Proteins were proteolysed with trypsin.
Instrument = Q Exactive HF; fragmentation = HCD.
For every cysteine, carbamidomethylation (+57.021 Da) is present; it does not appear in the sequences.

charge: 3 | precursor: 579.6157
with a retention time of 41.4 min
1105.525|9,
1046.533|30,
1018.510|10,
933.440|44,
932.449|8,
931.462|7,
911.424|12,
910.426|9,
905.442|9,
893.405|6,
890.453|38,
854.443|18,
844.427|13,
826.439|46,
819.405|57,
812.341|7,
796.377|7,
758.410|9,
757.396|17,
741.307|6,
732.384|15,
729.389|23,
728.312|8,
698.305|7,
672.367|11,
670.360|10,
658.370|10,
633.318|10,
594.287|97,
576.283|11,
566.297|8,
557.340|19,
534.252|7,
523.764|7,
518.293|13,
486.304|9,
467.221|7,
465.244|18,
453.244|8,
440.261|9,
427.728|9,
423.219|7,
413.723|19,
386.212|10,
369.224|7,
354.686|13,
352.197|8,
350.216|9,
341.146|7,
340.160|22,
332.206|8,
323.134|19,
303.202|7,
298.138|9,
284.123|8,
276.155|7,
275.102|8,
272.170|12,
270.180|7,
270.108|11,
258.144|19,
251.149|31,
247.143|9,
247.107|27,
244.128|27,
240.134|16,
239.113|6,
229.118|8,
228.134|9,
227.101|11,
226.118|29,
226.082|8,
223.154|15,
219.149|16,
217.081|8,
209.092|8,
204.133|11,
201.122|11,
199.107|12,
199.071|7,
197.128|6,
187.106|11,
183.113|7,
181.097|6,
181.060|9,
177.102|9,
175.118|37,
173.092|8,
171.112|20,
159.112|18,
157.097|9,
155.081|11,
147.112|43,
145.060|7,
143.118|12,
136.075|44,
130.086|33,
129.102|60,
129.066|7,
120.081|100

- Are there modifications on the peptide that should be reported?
  Negative.

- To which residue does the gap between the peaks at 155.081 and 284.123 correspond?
  Difference 129.042, in line with glutamate (E) (residue mass 129.043).

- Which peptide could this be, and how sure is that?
  GPEGSSPEAVPGDATIPR
Match confidence: 0.99
Could also be: none

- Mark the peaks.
  155.081 → b2
175.118 → y1
272.170 → y2
284.123 → b3
323.134 → b4-H2O
341.146 → b4
413.723 → y8^2+
486.304 → y4
557.340 → y5
672.367 → y6
729.389 → y7
741.307 → b8
812.341 → b9
826.439 → y8
893.405 → b10-H2O
911.424 → b10

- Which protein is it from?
  Polyamine-modulated factor 1 (Pmf1, Q9CPV5), residues 14 to 31.

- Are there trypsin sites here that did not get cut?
  Zero missed sites.